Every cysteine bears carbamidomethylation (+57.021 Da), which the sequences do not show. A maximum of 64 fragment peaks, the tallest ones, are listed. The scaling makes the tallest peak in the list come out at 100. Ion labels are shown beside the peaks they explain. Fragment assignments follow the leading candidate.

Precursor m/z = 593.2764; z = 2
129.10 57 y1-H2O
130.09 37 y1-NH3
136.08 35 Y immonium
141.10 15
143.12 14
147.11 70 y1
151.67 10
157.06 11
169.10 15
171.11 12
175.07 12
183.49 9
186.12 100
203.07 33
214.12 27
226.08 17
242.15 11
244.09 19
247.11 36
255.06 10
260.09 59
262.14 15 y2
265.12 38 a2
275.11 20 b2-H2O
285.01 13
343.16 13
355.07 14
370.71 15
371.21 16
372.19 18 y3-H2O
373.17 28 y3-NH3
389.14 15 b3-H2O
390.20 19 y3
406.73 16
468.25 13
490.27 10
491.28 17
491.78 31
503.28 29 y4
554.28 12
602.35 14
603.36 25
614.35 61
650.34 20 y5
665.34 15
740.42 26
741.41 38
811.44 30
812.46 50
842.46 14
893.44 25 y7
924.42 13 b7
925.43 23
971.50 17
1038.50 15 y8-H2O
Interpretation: EYNEFLQDK (prob. 99%)
Mods: none | Formula: C53H76N12O19 | Theoretical neutral mass: 1184.5350 Da | Precursor mass error: +2.8 ppm | Matched intensity: 34% | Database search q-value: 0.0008 | Observed mass: 1184.538 Da | Order taken from the database: E1-Y2, N3-E4

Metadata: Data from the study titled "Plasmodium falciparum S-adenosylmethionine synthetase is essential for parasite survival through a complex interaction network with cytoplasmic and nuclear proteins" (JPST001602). The study characterises S-adenosylmethionine synthetase (PfSAMS) of Plasmodium falciparum with a conditional knockdown and proximity-dependent biotin identification (BioID). Parasite lines expressing PfSAMS fused to GFP-BirA were biotin-labelled, and biotinylated proteins from schizonts or gametocytes were enriched on streptavidin and compared with controls to define the PfSAMS interaction network. Sample conditions: organism: Plasmodium falciparum; strain: NF54; extract: streptavidin pull-down of biotinylated proteins; method: nanoLC-MS/MS Orbitrap Exploris 480 DDA positive mode. Proteolysis: trypsin. Precursor fragmentation: HCD.